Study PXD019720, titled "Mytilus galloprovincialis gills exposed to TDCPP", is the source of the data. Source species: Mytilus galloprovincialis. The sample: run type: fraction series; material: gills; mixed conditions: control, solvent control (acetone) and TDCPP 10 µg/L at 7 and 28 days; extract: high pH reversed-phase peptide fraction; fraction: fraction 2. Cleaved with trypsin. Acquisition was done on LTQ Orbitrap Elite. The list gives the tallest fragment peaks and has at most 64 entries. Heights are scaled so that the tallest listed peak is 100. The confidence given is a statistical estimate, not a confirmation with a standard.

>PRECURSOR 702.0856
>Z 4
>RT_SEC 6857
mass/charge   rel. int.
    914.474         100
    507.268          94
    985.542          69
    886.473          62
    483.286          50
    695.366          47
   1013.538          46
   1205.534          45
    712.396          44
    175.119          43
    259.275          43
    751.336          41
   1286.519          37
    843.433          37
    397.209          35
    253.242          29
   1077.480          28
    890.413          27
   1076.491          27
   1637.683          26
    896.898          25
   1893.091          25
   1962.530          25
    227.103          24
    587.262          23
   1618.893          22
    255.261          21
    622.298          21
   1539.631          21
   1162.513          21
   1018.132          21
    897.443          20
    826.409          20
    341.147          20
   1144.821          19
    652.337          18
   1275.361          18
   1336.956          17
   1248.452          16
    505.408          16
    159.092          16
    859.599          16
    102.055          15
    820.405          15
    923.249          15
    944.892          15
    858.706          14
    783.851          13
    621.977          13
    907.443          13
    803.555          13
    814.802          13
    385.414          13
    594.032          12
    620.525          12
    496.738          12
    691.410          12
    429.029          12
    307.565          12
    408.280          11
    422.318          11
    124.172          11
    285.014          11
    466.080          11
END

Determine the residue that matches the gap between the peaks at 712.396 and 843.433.
A gap of 131.037 fits methionine (M), residue mass 131.040.

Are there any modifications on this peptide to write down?
Yes, as follows: a TMT 6/10/11-plex tag on the N-terminus.

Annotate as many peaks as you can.
Imm-E at 102.055, Imm-W at 159.092, y1 at 175.119, int. PE at 227.103, int. PEN at 341.147, int. AVPE at 397.209, b2-NH3 at 483.286, y4 at 507.268, int. WRED at 587.262, y5 at 622.298, b4-NH3 at 695.366, b4 at 712.396, y6 at 751.336, y12²⁺ at 783.851, b5-NH3 at 826.409, b5 at 843.433, a6 at 886.473, y7-NH3 at 890.413, y14²⁺ at 896.898, b6-NH3 at 897.443, y7 at 907.443, b6 at 914.474, a7 at 985.542, b7 at 1013.538, y8-NH3 at 1076.491, y9-NH3 at 1205.534

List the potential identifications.
(tmt)-RNPDMAVPENTEEWREDFNAR - 99%